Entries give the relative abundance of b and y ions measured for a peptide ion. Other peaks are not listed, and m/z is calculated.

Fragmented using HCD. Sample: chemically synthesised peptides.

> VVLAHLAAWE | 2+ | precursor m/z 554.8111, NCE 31
148.060 95 y1
199.144 39 b2
312.228 2 b3
334.140 31 y2
383.265 3 b4
388.245 3 b8++
405.177 3 y3
481.285 4 b9++
520.324 11 b5
589.298 3 y5
633.408 23 b6
704.445 35 b7
726.357 7 y6
775.482 100 b8
797.394 10 y7
910.478 44 y8
961.562 20 b9
1009.547 6 y9

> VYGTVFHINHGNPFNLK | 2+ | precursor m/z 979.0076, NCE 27
260.197 20 y2
374.240 52 y3
421.208 17 b4
520.277 18 b5
618.361 100 y5
645.839 18 y11++
670.331 15 b12++
718.857 17 b13++
719.373 47 y12++
732.404 12 y6
768.907 10 y13++
789.425 39 y7
792.391 19 b14++
804.404 40 b7
819.431 16 y14++
847.942 49 y15++
849.413 68 b15++
905.955 72 b16++
917.488 40 b8
926.484 37 y8
929.473 22 y16++
1031.531 24 b9
1040.527 69 y9
1153.611 37 y10
1168.590 26 b10
1225.611 13 b11
1290.670 62 y11
1339.654 78 b12
1437.739 43 y12
1583.775 15 b14

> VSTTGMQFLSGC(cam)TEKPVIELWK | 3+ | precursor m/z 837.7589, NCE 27
147.113 7 y1
187.108 21 b2
333.192 13 y2
446.276 7 y3
575.319 6 y4
577.265 4 b6
701.874 3 y11++
730.384 17 y12++
773.900 46 y13++
830.442 44 y14++
884.524 22 y7
903.977 69 y15++
968.006 67 y16++
1012.619 5 y8
1033.526 38 y17++
1062.037 100 y18++
1112.561 53 y19++
1163.084 35 y20++
1206.601 27 y21++
1242.709 3 y10
1459.761 5 y12
1546.793 7 y13
1659.877 5 y14

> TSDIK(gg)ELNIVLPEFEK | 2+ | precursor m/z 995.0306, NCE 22
147.113 3 y1
304.114 6 b3
417.198 4 b4
423.224 6 y3
649.319 100 y5
659.336 18 b5
762.403 44 y6
786.935 27 y12++
843.477 11 y13++
861.472 27 y7
900.991 13 y14++
901.463 23 b7
921.978 5 b15++
974.556 11 y8
1015.505 8 b8
1088.599 22 y9
1128.589 20 b9
1201.683 22 y10
1227.658 29 b10
1330.725 25 y11
1340.742 71 b11
1572.863 8 y12

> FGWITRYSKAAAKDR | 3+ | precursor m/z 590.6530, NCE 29
175.119 50 y1
205.097 20 b2
316.180 20 y6++
391.176 30 b3
418.241 20 y3
489.278 30 y4
560.315 50 y5
605.822 30 b10++
631.352 50 y6
633.849 70 y11++
690.391 100 y12++
783.431 60 y13++
798.420 10 b14++
811.942 80 y14++
1011.505 10 b8

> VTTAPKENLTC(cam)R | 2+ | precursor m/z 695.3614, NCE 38
175.119 8 y1
201.123 10 b2
302.171 4 b3
335.150 4 y2
436.197 7 y3
460.735 12 y7++
509.261 39 y8++
544.779 6 y9++
549.281 5 y4
595.303 3 y10++
645.827 6 y11++
663.324 22 y5
792.367 34 y6
920.462 16 y7
1017.515 100 y8
1088.552 14 y9
1189.599 18 y10
1290.647 3 y11

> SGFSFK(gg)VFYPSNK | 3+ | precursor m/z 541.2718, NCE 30
131.081 1 y2++
145.061 7 b2
147.113 2 y1
223.124 10 y4++
261.156 8 y2
292.129 7 b3
304.656 5 y5++
348.188 10 y3
379.161 4 b4
384.687 2 b6++
445.241 100 y4
526.230 3 b5
548.793 5 y8++
608.304 41 y5
622.327 5 y9++
665.843 4 y10++
681.330 3 b11++
739.377 2 y11++
755.372 33 y6
768.367 16 b6
854.441 13 y7
867.436 17 b7
1014.504 11 b8
1096.579 2 y8